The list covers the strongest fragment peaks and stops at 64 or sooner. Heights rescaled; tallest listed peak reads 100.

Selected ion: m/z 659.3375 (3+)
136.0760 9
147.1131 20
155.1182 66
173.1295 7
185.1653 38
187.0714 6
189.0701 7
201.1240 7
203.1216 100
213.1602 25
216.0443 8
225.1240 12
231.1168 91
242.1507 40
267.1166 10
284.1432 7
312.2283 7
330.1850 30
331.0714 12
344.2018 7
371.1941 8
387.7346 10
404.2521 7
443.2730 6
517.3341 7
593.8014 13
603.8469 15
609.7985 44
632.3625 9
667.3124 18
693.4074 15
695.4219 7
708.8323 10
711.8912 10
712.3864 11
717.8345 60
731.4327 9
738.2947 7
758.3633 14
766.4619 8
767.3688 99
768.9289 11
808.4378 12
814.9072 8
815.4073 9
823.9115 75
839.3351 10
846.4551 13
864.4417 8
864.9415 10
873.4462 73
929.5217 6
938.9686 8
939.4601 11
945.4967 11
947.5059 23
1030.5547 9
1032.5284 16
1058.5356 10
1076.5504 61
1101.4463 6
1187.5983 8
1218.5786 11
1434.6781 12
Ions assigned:
- 147.1131: y1 +K
- 693.4074: y5
- 808.4378: y6 +D
- 945.4967: y7 +H
- 1032.5284: y8 +S
- 1218.5786: y10 +GE
- 609.7985: y10 2+
- 667.3124: y11 2+ +D
- 1434.6781: y12 +T
- 717.8345: y12 2+
- 767.3688: y13 2+ +V
- 823.9115: y14 2+ +I
- 873.4462: y15 2+ +V
- 938.9686: y16 2+ +M
- 231.1168: b2 +VM
- 330.1850: b3 +V
- 443.2730: b4 +I
- 708.8323: y12-H2O 2+
- 758.3633: y13-H2O 2+
- 814.9072: y14-H2O 2+
- 815.4073: y14-NH3 2+
- 864.4417: y15-H2O 2+
- 864.9415: y15-NH3 2+
- 203.1216: a2
- 173.1295: int(VT-CO)
- 185.1653: int(VI-CO)
- 187.0714: int(GE)
- 201.1240: int(VT)
- 213.1602: int(VI)
- 312.2283: int(VIV)
- 344.2018: int(MVI)
- 136.0760: Imm-Y
Candidate: VMVIVTDGESHDNYRLK
How sure: 99%
Chemical formula: C85H138N24O28S; Backbone bonds with an ion: 12 of 16; From protein: Integrin alpha-1 (Itga1, Q3V3R4); Residues: 275-291

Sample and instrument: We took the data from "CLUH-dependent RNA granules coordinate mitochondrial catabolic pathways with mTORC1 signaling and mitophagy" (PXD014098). Species of origin: Mus musculus. The sample: material: primary hepatocytes; genotype: liver-specific Cluh knockout. The proteins underwent trypsin digestion. These are HCD spectra acquired on Q Exactive.